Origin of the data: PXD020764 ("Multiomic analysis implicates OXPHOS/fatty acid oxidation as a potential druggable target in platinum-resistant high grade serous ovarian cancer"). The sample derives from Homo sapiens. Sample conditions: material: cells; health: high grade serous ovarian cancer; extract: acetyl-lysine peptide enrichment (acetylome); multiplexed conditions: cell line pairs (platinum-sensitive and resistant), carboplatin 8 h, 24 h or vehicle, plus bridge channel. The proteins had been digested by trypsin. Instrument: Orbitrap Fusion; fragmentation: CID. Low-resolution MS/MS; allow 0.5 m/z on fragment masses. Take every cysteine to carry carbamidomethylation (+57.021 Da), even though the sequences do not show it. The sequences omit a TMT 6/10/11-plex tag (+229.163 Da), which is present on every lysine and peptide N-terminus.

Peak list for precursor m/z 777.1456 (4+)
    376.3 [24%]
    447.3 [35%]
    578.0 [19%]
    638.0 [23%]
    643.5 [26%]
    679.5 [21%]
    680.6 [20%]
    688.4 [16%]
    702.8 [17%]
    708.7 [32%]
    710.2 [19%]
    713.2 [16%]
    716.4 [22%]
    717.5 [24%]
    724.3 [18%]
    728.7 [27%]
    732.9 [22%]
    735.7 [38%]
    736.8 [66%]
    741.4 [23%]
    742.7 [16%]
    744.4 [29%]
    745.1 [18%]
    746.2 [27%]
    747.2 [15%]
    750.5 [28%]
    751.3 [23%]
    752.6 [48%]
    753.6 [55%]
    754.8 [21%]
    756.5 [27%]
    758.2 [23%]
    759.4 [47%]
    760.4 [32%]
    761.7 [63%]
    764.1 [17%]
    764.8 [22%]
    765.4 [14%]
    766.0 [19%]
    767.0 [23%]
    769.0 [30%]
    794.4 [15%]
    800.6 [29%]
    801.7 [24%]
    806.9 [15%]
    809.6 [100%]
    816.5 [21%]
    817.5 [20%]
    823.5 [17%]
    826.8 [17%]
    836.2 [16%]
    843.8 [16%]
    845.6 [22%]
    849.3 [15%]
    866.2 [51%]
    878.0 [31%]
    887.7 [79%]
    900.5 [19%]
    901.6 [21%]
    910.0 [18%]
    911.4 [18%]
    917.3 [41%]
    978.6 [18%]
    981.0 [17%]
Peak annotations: 376.3 y1+ +K, 447.3 y2+ +A, 752.6 y11++, 717.5 b5+, 816.5 b6+ +V, 917.3 b7+ +T, 688.4 y4+ or b12++
Suggested sequence: DGDVTVTNDGATILSMMDVDHQIAK via the M+1 peak
Posterior probability: 70%
Also possible: DGDVTVTNDGATILSMMDVDHQ(+0.98)IAK - 5%; DGDVTVTN(+0.98)DGATILSMMDVDHQIAK - 5%
Organism: Homo sapiens